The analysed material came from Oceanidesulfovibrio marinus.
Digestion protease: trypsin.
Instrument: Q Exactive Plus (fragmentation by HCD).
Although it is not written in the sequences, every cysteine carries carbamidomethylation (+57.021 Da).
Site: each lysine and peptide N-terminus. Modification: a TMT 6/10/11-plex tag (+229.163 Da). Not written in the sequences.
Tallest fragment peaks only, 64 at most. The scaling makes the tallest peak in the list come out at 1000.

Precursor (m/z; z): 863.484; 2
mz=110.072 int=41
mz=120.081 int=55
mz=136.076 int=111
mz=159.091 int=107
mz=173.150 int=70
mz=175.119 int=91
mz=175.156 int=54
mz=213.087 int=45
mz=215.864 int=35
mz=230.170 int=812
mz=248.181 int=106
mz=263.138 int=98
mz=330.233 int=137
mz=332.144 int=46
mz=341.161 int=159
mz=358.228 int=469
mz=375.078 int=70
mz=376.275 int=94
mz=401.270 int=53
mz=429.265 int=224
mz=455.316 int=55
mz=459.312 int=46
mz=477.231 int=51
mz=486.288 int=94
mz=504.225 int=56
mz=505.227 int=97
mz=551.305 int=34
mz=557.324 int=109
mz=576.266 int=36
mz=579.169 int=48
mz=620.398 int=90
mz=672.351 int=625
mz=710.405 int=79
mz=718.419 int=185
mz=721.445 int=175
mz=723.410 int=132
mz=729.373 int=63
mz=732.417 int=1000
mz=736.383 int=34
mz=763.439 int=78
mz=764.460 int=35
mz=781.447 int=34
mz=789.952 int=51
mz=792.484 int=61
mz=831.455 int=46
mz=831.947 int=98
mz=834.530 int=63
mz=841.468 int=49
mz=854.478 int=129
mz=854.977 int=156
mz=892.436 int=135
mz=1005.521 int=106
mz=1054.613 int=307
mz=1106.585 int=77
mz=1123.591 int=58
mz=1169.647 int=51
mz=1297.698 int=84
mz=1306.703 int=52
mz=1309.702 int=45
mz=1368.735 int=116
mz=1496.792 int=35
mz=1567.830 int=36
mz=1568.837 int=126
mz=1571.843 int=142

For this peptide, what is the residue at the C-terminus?
Phenylalanine [F].

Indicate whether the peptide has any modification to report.
No modifications to list.

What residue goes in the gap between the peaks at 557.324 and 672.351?
A difference of 115.027 is observed; it matches aspartate (D), residue mass 115.027.

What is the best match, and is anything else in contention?
QAGADGYITKPF
Certainty: 99%

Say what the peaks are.
732.417: b10 2+; 230.170: cleaved tag; 672.351: b5; 358.228: b1; 1054.613: y7; 429.265: b2; 721.445: y4; 854.977: prec-NH3 2+; 330.233: a1; 892.436: b7; 723.410: b10-H2O 2+; 854.478: prec-H2O 2+; 1368.735: y11; 136.076: imm(Y); 557.324: b4; 1005.521: b8; 263.138: y2; 486.288: b3; 620.398: y3; 1297.698: y10; 834.530: y5; 729.373: b6; 455.316: internal KP; 120.081: imm(F); 401.270: a2; 1169.647: y8; 459.312: internal TK